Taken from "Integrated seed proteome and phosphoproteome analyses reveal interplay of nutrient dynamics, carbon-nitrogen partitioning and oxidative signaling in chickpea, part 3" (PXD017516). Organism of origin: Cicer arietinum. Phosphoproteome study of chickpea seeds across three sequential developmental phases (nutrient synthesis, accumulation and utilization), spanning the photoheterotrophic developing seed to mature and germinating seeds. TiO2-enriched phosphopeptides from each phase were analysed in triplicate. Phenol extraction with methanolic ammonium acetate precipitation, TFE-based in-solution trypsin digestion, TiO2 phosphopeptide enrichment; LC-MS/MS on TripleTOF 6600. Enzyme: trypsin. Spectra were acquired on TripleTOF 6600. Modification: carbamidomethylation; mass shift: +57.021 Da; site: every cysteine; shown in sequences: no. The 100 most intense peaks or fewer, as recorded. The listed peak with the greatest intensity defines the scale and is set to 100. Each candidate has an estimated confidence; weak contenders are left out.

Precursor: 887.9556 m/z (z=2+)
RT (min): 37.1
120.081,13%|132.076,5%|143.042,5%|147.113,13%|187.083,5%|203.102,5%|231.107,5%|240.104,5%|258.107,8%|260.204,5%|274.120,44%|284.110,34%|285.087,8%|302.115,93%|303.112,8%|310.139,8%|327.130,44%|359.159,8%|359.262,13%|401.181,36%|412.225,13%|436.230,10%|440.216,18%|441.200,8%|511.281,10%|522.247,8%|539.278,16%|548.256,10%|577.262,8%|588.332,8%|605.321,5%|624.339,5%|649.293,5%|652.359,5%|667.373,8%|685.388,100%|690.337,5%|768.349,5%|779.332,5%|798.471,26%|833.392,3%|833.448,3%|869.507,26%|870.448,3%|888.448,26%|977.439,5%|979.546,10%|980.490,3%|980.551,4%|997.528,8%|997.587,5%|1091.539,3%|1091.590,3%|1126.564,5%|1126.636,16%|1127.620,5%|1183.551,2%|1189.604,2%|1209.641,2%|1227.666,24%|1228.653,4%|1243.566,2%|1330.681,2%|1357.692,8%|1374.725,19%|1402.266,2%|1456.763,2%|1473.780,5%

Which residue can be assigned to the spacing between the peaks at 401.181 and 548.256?
The residue mass of phenylalanine (F) is 147.068, which matches the gap of 147.075.

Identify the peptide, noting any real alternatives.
{"DWVFTEQALPNDLVK": "99%"}

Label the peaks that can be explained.
| m/z | ion |
|---|---|
| 685.388 | y6 |
| 302.115 | b2 |
| 327.130 | internal PND |
| 274.120 | a2 |
| 401.181 | b3 |
| 798.471 | y7 |
| 869.507 | y8 |
| 1227.666 | y11 |
| 1374.725 | y12 |
| 440.216 | internal LPND |
| 539.278 | internal PNDLV |
| 120.081 | immonium F |
| 147.113 | y1 |
| 359.262 | y3 |
| 548.256 | b4 |
| 979.546 | y9-18 |
| 667.373 | y6-18 |
| 258.107 | internal EQ |
| 588.332 | y5 |
| 1357.692 | y12-17 |
| 997.587 | y9 |
| 1473.780 | y13 |
| 605.321 | y11-18^2+ |
| 649.293 | b5 |
| 977.439 | b8 |
| 980.551 | y9-18 iso1 |
| 1209.641 | y11-18 |
| 1456.763 | y13-17 |

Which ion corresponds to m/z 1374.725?
Peak at m/z 1374.725, assigned y12: the last 12 residues (FTEQALPNDLVK), charge 1+.